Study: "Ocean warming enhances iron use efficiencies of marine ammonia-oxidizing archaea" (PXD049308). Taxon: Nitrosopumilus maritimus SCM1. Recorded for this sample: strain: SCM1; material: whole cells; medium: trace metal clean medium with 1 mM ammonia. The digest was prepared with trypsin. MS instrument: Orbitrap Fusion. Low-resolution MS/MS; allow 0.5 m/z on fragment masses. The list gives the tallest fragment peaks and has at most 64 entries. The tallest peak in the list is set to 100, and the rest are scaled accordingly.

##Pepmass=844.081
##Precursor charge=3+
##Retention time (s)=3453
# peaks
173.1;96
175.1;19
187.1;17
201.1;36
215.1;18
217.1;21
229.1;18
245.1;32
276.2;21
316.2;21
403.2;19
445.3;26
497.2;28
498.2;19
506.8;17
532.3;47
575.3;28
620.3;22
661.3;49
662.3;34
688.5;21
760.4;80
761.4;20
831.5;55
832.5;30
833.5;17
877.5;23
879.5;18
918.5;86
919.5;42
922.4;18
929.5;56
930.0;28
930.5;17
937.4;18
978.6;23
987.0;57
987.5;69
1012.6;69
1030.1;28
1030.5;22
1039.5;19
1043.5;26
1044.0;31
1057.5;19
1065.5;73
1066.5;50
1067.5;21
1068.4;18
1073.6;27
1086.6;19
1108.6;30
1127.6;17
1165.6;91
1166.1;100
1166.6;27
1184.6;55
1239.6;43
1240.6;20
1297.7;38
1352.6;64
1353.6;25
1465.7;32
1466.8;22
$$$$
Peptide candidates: {"SIDELDTSQLDLIFSAVESQAAR plus a sodium ion in place of a proton (+21.982 Da), site not determined": 0.90}
Measured neutral mass: 2529.221 Da
Peak assignments:
| m/z | ion |
|---|---|
| 175.1 | y1 +R |
| 445.3 | y4 +QAA |
| 532.3 | y5 +S |
| 661.3 | y6 +E |
| 760.4 | y7 +V |
| 831.5 | y8 +A |
| 918.5 | y9 +S |
| 1065.5 | y10 +F |
| 929.5 | y17 2+ |
| 987.0 | y18 2+ +D |
| 1165.6 | y21 2+ +DEL |
| 201.1 | b2 +SI |
| 316.2 | b3 +D |
| 1239.6 | b11 |
| 620.3 | b11 2+ |
| 1352.6 | b12 +L |
| 1465.7 | b13 +I |
| 229.1 | y2-NH3 |
| 173.1 | a2 |
| 1043.5 | y19 2+ or b19 2+ |
| 761.4 | y7 isotope |
| 832.5 | y8 isotope |
| 919.5 | y9 isotope |
| 1066.5 | y10 isotope |
| 1240.6 | b11 isotope |
| 1353.6 | b12 isotope |
| 1466.8 | b13 isotope |